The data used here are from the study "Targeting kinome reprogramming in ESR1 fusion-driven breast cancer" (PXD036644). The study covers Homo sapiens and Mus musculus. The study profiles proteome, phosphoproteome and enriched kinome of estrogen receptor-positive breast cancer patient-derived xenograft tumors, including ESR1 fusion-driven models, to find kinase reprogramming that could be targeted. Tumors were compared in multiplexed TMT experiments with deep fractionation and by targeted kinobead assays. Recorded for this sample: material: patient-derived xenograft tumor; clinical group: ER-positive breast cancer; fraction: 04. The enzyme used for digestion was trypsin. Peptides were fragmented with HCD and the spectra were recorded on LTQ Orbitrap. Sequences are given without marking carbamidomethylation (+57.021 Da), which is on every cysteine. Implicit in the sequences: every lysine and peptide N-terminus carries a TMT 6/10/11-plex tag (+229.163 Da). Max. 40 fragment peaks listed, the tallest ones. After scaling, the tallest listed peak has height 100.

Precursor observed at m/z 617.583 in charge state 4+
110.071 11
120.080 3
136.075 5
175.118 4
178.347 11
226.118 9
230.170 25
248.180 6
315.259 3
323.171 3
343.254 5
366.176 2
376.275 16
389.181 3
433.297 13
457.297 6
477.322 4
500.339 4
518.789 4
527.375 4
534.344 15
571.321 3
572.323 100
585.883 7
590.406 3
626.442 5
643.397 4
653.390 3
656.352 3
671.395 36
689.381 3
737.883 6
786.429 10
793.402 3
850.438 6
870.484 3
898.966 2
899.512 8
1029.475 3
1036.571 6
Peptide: INDVPPQYFQHLDHTGK
How sure: 99%
Other contenders: none close
Calculated monoisotopic mass: 2466.3061 Da | Explained intensity: 83% | Backbone bonds with an ion: 14 of 16 | Protein match: Protein transport protein Sec24C (SEC24C, P53992) | Neutral mass: 2466.303 Da | Peptide ends: one end was not made by the enzyme | Order not shown by the fragments: P6-Q7, F9-Q10
Assignments:
| m/z | ion |
|---|---|
| 110.071 | imm(H) |
| 120.080 | imm(F) |
| 136.075 | imm(Y) |
| 226.118 | internal PQ |
| 230.170 | tag ion |
| 315.259 | a(1)+ |
| 323.171 | internal PPQ |
| 343.254 | b(1)+ |
| 366.176 | internal HLD |
| 376.275 | y(1)+ |
| 389.181 | internal PQY |
| 433.297 | y(2)+ |
| 457.297 | b(2)+ |
| 518.789 | y(7)++ |
| 534.344 | y(3)+ |
| 572.323 | b(3)+ |
| 643.397 | a(4)+ |
| 653.390 | y(4)-H2O+ |
| 656.352 | y(9)++ |
| 671.395 | b(4)+ |
| 737.883 | y(10)++ |
| 786.429 | y(5)+ |
| 793.402 | y(11)-NH3++ |
| 850.438 | y(12)++ |
| 898.966 | b(13)++ |
| 899.512 | y(6)+ |
| 1036.571 | y(7)+ |